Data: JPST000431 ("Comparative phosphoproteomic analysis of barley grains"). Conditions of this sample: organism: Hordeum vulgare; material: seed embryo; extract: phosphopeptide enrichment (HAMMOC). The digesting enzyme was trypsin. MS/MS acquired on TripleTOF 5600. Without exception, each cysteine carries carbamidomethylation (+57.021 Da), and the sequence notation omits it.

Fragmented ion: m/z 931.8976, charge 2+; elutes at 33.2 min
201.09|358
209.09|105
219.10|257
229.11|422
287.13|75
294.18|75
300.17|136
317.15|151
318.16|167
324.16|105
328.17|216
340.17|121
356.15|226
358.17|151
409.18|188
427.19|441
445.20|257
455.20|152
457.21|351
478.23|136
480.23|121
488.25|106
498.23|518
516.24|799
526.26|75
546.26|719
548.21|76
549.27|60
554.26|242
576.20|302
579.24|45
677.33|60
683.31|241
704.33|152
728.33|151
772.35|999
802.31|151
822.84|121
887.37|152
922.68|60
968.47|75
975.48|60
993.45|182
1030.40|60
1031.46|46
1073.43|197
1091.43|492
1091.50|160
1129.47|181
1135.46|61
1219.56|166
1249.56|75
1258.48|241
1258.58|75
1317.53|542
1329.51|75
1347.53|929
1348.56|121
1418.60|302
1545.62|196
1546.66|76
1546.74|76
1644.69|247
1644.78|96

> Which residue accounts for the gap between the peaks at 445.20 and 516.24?
The gap amounts to 71.04; the matching residue is alanine (A) at residue mass 71.04.

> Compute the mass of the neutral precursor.
The neutral mass is 1861.781 Da, from (m/z − 1.00728) × 2.

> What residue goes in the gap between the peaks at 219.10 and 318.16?
Spacing 99.06 -> valine (V), residue mass 99.07.

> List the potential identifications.
ASASGAAPDS[+79.9663]PVPEPMVEA
Confidence in the match: 99%
Next best: none close

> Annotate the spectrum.
- 219.10: y2 +EA
- 318.16: y3 +V
- 546.26: y5 +PM
- 772.35: y7 +PE
- 968.47: y9 +PV
- 1135.46: y10 +S[+79.9663]
- 1347.53: y12 +PD
- 1418.60: y13 +A
- 1546.66: y15 +GA
- 317.15: b4
- 445.20: b6 +GA
- 516.24: b7 +A
- 728.33: b9 +PD
- 1091.43: b12 +S[+79.9663]PV
- 1317.53: b14 +PE
- 1545.62: b16 +PM
- 1644.69: b17 +V
- 201.09: y2-H2O
- 1249.56: y12-H3PO4
- 356.15: b5-H2O
- 427.19: b6-H2O
- 498.23: b7-H2O
- 993.45: b12-H3PO4
- 1073.43: b12-H2O
- 1219.56: b14-H3PO4
- 1546.74: b17-H3PO4
- 287.13: internal-ASGA
- 294.18: internal-PVP
- 457.21: internal-EPMV
- 576.20: internal-PDS[+79.9663]PV

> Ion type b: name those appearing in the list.
b4, b6, b7, b9, b12, b14, b16 and b17.